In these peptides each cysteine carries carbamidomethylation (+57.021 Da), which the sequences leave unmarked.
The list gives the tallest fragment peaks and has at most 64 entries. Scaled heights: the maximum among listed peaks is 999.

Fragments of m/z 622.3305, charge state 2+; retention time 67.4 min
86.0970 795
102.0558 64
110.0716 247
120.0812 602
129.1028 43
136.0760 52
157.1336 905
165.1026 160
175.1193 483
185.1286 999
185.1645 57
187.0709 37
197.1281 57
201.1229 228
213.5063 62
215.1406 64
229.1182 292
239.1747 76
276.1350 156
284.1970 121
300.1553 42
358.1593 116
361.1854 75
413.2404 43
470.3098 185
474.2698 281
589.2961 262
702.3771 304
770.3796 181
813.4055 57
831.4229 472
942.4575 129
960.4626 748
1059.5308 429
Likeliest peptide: ALVEELDLADR - 0.99
Modified residues: none | Chemical formula: C53H90N14O20 | Calculated monoisotopic mass: 1242.6456 Da | Explained intensity: 78% | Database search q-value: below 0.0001 | Precursor neutral mass: 1242.646 Da | Order taken from the database: A1-L2, A9-D10
Fragment ions:
86.0970 795 imm(L/I)
102.0558 64 imm(E)
110.0716 247 unknown
120.0812 602 unknown
129.1028 43 unknown
136.0760 52 unknown
157.1336 905 a2
165.1026 160 unknown
175.1193 483 y1
185.1286 999 b2
185.1645 57 unknown
187.0709 37 AD internal
197.1281 57 unknown
201.1229 228 VE-CO internal
213.5063 62 unknown
215.1406 64 unknown
229.1182 292 VE internal
239.1747 76 unknown
276.1350 156 unknown
284.1970 121 b3
300.1553 42 DLA internal
358.1593 116 VEE internal
361.1854 75 y3
413.2404 43 b4
470.3098 185 unknown
474.2698 281 y4
589.2961 262 y5
702.3771 304 y6
770.3796 181 unknown
813.4055 57 y7-H2O
831.4229 472 y7
942.4575 129 y8-H2O
960.4626 748 y8
1059.5308 429 y9

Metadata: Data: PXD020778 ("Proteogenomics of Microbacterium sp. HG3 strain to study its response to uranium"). Source organism: Microbacterium sp. The sample: strain: HG3. For digestion, trypsin was used. The peptides were measured on Q Exactive HF.